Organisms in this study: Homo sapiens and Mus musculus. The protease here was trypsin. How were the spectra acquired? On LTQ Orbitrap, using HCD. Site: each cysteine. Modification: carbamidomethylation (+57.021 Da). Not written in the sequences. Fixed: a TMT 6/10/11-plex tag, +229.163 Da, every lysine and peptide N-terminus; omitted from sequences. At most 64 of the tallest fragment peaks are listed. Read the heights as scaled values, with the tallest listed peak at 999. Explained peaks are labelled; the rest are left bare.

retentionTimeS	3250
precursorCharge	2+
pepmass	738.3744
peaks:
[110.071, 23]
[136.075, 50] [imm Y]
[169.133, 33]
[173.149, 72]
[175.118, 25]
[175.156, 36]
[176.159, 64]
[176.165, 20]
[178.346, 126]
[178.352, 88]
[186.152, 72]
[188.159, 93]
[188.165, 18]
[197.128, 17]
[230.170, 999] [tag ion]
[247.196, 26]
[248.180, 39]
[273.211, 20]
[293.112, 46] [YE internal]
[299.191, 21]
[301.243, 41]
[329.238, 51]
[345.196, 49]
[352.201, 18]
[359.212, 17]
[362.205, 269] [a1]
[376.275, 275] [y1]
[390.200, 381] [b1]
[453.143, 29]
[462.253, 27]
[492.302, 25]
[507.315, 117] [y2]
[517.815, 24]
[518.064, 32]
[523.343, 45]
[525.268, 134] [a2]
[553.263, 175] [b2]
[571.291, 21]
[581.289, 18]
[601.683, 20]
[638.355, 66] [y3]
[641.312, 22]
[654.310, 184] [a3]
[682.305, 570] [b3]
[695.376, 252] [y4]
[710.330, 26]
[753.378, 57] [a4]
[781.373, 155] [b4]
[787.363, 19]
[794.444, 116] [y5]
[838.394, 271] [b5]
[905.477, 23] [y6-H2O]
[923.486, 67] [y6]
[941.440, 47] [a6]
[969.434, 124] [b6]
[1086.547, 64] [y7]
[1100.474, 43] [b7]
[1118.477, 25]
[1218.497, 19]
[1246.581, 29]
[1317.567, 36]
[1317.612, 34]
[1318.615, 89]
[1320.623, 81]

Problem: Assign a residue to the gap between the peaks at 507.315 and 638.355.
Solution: Between the peaks lies a gap of 131.040, matching methionine (M), for which the residue mass is 131.040.

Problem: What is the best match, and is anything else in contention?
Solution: {"CYEVGMMK": "99%"}

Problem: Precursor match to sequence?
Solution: The calculated m/z comes out at 738.3767, for an error of -3.1 ppm.

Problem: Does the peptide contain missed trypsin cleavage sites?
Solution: None present.